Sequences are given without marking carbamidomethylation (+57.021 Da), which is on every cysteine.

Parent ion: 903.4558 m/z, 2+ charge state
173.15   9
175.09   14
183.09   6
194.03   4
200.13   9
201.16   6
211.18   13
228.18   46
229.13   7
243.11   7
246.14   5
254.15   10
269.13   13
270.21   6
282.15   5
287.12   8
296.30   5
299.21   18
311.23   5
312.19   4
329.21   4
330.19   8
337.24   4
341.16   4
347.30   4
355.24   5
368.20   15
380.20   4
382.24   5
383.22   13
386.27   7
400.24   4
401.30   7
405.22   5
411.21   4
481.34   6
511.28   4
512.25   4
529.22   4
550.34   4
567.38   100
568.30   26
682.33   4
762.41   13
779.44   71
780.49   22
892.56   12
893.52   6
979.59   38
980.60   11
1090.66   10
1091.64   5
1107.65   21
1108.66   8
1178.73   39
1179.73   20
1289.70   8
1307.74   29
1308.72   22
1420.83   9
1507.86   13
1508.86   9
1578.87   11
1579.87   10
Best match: VQASIEAQSLPDGYTAR
Match probability: 0.99
Also possible: -
Molecular formula: C77H124N22O28 | Calculated mass: 1804.8955 Da | Cleavages seen: 14 of 16 | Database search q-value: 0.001 | Source protein: Uncharacterized protein (CHLRE_03g167400v5, A0A2K3DWT8) | Residues: 189-205 | Precursor neutral mass: 1804.897 Da
Interpreted peaks: 175.09 y1 | 200.13 a2 | 211.18 b2-NH3 | 228.18 b2 | 246.14 y2 | 282.15 b3-NH3 | 299.21 b3 | 329.21 y3-H2O | 330.19 y3-NH3 | 347.30 y3 | 368.20 b4-H2O | 386.27 b4 | 481.34 b5-H2O | 550.34 y5-NH3 | 567.38 y5 | 568.30 y5 M+1 | 682.33 y6 | 762.41 y7-NH3 | 779.44 y7 | 780.49 y7 M+1 | 892.56 y8 | 893.52 y8 M+1 | 979.59 y9 | 980.60 y9 M+1 | 1090.66 y10-NH3 | 1091.64 y10-NH3 M+1 | 1107.65 y10 | 1108.66 y10 M+1 | 1178.73 y11 | 1179.73 y11 M+1 | 1289.70 y12-H2O | 1307.74 y12 | 1308.72 y12 M+1 | 1420.83 y13 | 1507.86 y14 | 1508.86 y14 M+1 | 1578.87 y15 | 1579.87 y15 M+1

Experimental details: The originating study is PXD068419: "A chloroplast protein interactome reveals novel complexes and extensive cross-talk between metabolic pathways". The biological material was derived from Chlamydomonas reinhardtii. Recorded for this sample: material: cells; genotype: expressing Venus-3xFLAG-tagged chloroplast protein; treatment: anti-FLAG affinity purification; medium: TP medium, air bubbling, 150 umol photons m-2 s-1 light; extract: FLAG pull-down eluate, in-gel tryptic digest. The sample was digested using trypsin. Acquired on Orbitrap Fusion Lumos. Fragment masses are of low resolution, good to about 0.5 m/z.